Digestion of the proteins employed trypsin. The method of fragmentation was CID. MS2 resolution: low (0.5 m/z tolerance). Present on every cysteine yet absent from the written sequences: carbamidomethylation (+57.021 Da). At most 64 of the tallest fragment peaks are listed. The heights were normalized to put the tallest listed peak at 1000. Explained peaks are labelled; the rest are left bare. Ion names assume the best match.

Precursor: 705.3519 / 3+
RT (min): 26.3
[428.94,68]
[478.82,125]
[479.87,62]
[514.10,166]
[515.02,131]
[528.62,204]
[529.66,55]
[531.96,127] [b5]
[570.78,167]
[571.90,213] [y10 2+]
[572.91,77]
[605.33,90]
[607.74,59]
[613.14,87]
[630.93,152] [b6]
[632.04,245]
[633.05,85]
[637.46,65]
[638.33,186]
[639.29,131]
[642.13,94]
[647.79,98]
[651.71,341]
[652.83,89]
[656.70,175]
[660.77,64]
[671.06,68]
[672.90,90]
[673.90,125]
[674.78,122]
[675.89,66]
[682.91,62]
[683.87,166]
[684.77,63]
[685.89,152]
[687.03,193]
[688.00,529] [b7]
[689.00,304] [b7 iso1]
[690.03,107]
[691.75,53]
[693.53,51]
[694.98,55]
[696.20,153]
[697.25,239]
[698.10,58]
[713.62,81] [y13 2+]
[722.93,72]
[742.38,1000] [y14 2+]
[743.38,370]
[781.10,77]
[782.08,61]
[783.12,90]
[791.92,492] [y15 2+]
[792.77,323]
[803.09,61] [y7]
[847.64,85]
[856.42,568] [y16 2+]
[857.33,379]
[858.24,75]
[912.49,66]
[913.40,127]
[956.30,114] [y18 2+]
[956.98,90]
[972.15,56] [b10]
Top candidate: SDSLEVGNAVNPKPSDNDKK - 90%
Molecular formula: C87H144N26O35; Mass error: +2.4 ppm; Matched intensity: 36%; Cleavages seen: 7 of 19; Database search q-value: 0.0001; Neutral mass: 2113.034 Da; Stretches of unproven order: S1-D2, S3-L4, N8-V10, N11-K13, P14-K20